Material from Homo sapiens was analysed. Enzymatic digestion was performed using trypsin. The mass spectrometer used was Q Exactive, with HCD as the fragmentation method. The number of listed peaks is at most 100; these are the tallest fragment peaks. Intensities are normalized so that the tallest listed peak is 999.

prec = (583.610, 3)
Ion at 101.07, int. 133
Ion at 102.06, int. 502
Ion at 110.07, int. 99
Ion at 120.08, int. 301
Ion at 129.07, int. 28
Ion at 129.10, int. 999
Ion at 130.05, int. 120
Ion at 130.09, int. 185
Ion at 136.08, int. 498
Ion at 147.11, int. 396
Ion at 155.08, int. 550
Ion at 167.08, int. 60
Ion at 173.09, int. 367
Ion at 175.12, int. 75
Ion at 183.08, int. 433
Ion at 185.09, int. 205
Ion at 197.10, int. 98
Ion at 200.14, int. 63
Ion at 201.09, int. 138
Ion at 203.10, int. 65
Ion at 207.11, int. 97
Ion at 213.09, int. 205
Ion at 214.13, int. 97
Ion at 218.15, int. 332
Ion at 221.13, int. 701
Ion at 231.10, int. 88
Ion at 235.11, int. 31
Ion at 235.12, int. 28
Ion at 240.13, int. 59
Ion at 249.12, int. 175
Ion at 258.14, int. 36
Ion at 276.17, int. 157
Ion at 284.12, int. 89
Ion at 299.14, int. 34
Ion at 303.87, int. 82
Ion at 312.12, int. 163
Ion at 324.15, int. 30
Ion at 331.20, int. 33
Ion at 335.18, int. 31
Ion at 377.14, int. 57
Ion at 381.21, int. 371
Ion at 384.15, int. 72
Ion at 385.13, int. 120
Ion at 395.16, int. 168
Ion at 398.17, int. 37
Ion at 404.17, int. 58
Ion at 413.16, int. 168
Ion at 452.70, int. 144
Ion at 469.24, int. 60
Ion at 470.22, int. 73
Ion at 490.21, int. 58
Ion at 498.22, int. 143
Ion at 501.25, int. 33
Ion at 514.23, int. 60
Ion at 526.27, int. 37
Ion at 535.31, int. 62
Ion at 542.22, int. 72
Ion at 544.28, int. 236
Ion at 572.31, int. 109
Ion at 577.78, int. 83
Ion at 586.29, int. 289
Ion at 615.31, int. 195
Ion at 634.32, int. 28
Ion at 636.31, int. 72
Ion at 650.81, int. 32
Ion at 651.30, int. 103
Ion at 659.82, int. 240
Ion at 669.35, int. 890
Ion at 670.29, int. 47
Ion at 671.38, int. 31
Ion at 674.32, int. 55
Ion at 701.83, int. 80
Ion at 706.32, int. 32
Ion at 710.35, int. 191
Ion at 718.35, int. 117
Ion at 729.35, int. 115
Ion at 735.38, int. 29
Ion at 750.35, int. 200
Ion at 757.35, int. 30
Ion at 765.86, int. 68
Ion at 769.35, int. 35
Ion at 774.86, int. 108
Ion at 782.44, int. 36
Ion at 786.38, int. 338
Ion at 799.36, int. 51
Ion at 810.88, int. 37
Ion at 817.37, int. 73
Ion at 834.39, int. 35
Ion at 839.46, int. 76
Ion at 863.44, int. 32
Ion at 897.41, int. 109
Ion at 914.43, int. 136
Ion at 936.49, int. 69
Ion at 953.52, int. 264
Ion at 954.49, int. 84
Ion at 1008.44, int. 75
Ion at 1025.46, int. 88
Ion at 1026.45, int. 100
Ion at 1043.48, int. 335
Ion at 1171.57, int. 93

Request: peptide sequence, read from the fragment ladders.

For precursor m/z 583.610 and charge 3+: neutral mass 1747.808 Da.

y series read C-terminus first; origin at water plus a proton (19.018):
y1 147.11: +128.09 = K
y2 218.15: +71.04 = A
y3 381.21: +163.06 = Y
y4 544.28: +163.07 = Y
y5 615.31: +71.03 = A
y6 729.35: +114.04 = N
y7 786.38: +57.03 = G
y8 914.43: +128.05 = Q
y9 1043.48: +129.05 = E
y10 1171.57: +128.09 = K
From the last y ion to the whole peptide (MH+): 577.25 = an unread stretch

From these steps alone: <577.25>KEQGNAYYAK.

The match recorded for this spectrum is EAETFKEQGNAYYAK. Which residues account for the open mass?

577.25: EAETF, 577.238 by calculation
Its calculated mass is 1747.805 Da, and the precursor gives 1747.808.

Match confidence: very strong, 99%
Explained peaks: 147.11 = y1, 218.15 = y2, 381.21 = y3, 544.28 = y4, 615.31 = y5, 729.35 = y6, 786.38 = y7, 914.43 = y8, 1043.48 = y9, 1171.57 = y10, 586.29 = y10²⁺, 659.82 = y11²⁺, 710.35 = y12²⁺, 774.86 = y13²⁺, 201.09 = b2, 129.10 = y1-H2O, 130.09 = y1-NH3, 200.14 = y2-H2O, 769.35 = y7-NH3, 897.41 = y8-NH3, 1025.46 = y9-H2O, 1026.45 = y9-NH3, 577.78 = y10-NH3²⁺, 650.81 = y11-H2O²⁺, 701.83 = y12-NH3²⁺, 765.86 = y13-H2O²⁺, 183.08 = b2-H2O, 312.12 = b3-H2O, 413.16 = b4-H2O, 817.37 = b7-H2O, 102.06 = a1, 173.09 = a2, 203.10 = int. ET-CO, 207.11 = int. AY-CO, 213.09 = int. ET-H2O, 221.13 = int. TF-CO, 231.10 = int. ET, 235.11 = int. AY, 240.13 = int. KE-H2O, 249.12 = int. TF, 258.14 = int. KE, 276.17 = int. FK, 398.17 = int. AYY, 101.07 = immonium Q, 120.08 = immonium F, 136.08 = immonium Y